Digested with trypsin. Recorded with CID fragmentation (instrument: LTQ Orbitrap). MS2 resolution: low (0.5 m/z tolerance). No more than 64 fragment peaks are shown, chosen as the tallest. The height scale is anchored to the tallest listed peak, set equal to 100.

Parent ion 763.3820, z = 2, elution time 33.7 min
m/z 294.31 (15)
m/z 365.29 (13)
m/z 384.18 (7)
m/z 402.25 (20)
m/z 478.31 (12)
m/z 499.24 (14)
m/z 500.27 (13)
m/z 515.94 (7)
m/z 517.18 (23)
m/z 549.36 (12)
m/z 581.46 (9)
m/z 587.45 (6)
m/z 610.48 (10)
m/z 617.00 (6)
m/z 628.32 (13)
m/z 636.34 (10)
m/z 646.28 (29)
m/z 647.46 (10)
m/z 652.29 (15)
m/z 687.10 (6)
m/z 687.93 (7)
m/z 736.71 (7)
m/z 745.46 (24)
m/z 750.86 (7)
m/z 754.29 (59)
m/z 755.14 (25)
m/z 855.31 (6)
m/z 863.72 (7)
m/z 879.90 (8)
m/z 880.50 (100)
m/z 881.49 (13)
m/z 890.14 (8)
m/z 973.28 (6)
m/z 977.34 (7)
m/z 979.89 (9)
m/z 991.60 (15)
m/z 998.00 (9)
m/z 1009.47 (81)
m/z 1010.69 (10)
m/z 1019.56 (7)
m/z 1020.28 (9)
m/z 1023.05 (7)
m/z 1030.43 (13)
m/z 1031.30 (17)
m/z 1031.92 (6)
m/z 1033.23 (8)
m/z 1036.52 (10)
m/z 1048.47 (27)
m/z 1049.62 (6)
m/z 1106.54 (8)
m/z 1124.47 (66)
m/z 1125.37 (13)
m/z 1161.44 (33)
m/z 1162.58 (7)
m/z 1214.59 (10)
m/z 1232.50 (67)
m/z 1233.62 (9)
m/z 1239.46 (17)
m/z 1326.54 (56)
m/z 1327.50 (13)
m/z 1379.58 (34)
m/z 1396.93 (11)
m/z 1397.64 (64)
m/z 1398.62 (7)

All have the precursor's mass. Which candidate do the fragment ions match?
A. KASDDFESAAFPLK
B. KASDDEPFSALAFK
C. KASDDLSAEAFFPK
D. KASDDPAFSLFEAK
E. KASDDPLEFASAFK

Answer B: KASDDEPFSALAFK.

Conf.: secure, 99%
Ions assigned: 294.31 (y2); 365.29 (y3); 478.31 (y4); 549.36 (y5); 636.34 (y6); 880.50 (y8); 1009.47 (y9); 1124.47 (y10); 1239.46 (y11); 1326.54 (y12); 1397.64 (y13); 402.25 (b4); 517.18 (b5); 646.28 (b6); 977.34 (b9); 1048.47 (b10); 1161.44 (b11); 581.46 (b11++); 1232.50 (b12); 1379.58 (b13); 1106.54 (y10-H2O); 384.18 (b4-H2O); 499.24 (b5-H2O); 628.32 (b6-H2O); 1030.43 (b10-H2O); 1031.30 (b10-NH3); 1214.59 (b12-H2O); 754.29 (prec-H2O++); 647.46 (b6 iso1); 881.49 (y8 iso1); 1049.62 (b10 iso1); 1125.37 (y10 iso1); 1162.58 (b11 iso1); 1233.62 (b12 iso1); 1327.50 (y12 iso1); 1398.62 (y13 iso1)